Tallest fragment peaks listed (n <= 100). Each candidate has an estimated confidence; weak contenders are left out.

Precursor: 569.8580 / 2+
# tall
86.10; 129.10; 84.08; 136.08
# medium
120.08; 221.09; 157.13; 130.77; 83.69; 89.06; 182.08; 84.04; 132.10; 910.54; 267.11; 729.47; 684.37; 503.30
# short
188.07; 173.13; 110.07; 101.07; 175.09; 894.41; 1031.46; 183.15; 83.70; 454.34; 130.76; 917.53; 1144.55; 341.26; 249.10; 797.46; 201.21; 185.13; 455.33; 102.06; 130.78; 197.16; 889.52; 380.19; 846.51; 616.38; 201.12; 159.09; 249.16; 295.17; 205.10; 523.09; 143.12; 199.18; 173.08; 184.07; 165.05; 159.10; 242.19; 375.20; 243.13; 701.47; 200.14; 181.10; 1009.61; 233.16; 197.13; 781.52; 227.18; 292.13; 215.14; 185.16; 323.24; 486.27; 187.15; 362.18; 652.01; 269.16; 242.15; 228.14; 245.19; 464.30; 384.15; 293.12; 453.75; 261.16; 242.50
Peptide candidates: {"KLVLRYPHL": "50%", "KLVLEDPLLV": "40%"}
Peak annotations (first sequence):
84.08	imm. K-NH3
86.10	imm. L/I
110.07	imm. H
132.10	y1+
136.08	imm. Y
242.19	b2+
269.16	y2+
323.24	b3-H2O+
341.26	b3+
454.34	b4+

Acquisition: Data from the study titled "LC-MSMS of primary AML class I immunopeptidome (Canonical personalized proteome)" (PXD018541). Sampled organism(s): Homo sapiens. About 98 million thawed leukemic blasts were snap-frozen. MHC class I peptides were immunopurified and analysed by label-free LC-MS/MS on a Q Exactive HF, mostly in two technical replicates per sample. Sample conditions: material: leukemic blasts; clinical group: acute myeloid leukemia; extract: MHC class I peptides. The peptides were analyzed without enzymatic digestion. Run on Q Exactive HF.